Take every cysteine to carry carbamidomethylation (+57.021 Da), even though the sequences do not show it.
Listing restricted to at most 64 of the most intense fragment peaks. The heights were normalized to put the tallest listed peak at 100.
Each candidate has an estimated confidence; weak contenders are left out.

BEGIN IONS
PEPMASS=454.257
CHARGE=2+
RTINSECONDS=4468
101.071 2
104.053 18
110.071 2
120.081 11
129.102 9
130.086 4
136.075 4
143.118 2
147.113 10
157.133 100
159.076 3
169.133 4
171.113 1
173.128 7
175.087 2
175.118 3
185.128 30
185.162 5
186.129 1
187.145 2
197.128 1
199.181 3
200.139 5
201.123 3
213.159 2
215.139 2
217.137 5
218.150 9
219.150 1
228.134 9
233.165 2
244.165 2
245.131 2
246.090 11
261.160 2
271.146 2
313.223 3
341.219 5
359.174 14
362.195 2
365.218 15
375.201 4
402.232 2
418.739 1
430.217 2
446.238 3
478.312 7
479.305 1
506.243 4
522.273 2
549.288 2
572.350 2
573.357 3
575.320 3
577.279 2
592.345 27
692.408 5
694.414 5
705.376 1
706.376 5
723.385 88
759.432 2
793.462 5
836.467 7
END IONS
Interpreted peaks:
147.113  y1 +K
218.150  y2 +A
365.218  y3 +F
592.345  y5 +NL
723.385  y6 +M
362.195  y6++
836.467  y7 +L
418.739  y7++
185.128  b2 +AL
129.102  y1-H2O
130.086  y1-NH3
200.139  y2-H2O
201.123  y2-NH3
575.320  y5-NH3
157.133  a2
217.137  int. LM-CO
228.134  int. NL
233.165  int. LF-CO
245.131  int. LM
246.090  int. MN
261.160  int. LF
359.174  int. LMN
375.201  int. NLF
446.238  int. NLFA
506.243  int. MNLF
104.053  Imm-M
120.081  Imm-F
Top candidate: ALMNLFAK
Estimated probability: 99%
PTMs: none | Calculated monoisotopic mass: 906.4997 Da | Species: Bacteroides intestinalis | Observed mass: 906.499 Da | Order not shown by the fragments: N4-L5

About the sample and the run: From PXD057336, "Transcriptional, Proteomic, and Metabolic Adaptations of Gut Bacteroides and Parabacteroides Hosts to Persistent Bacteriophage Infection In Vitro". Proteolytic enzyme: trypsin. Fragmentation was carried out by HCD, with Orbitrap Exploris 480 as the instrument.